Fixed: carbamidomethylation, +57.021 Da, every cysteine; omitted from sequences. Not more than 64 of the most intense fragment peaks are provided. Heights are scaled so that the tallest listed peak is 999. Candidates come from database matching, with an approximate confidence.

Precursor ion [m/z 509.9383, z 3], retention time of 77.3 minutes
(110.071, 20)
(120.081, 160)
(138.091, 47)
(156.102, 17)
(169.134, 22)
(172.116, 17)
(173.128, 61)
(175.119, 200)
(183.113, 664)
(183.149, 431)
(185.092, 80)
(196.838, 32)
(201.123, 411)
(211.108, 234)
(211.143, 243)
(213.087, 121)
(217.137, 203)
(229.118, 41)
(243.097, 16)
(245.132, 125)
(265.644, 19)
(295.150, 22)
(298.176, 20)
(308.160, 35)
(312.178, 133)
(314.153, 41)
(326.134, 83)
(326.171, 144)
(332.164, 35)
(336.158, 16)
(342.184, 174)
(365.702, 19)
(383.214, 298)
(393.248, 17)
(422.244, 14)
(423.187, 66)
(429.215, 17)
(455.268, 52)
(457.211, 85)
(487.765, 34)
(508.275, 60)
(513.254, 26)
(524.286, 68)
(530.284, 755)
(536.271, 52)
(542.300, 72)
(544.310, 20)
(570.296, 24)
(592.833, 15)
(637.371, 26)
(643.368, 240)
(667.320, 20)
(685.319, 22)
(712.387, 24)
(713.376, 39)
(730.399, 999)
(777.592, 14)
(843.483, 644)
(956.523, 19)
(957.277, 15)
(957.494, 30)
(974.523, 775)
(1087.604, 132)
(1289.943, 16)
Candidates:
#1 EVDPIMLSIFAHR (99%)
Mods: none; Molecular formula: C69H110N18O19S; From protein: 5-oxoprolinase (SMACR_03136, A0A8S8ZXX1); Organism: Sordaria macrospora; Observed mass: 1526.793 Da
Labelled peaks: y6 = 730.399; y8 = 974.523; y4 = 530.284; y7 = 843.483; internal PI-CO = 183.149; a2 = 201.123; y3 = 383.214; internal PI = 211.143; y5 = 643.368; b2-H2O = 211.108; internal IM-CO = 217.137; y1 = 175.119; internal PIM = 342.184; immonium F = 120.081; internal DPI = 326.171; y2 = 312.178; y9 = 1087.604; internal IM = 245.132; internal DP = 213.087; internal DPIM = 457.211; b3-H2O = 326.134; internal DP-CO = 185.092; internal PIMLS = 542.300; b4-H2O = 423.187; internal PIML = 455.268; b5-H2O = 536.271; internal MLS-H2O = 314.153; b2 = 229.118; y6-NH3 = 713.376; internal MLS = 332.164; y8^2+ = 487.765; y8-NH3 = 957.494; y4-NH3 = 513.254; y6-H2O = 712.387; y2-NH3 = 295.150; b6 = 685.319; immonium H = 110.071; y9^2+ = 544.310; y4^2+ = 265.644; y6^2+ = 365.702; y10^2+ = 592.833; y7^2+ = 422.244

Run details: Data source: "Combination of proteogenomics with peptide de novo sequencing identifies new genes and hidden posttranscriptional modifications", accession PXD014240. Organism of origin: Sordaria macrospora. The proteins underwent trypsin digestion.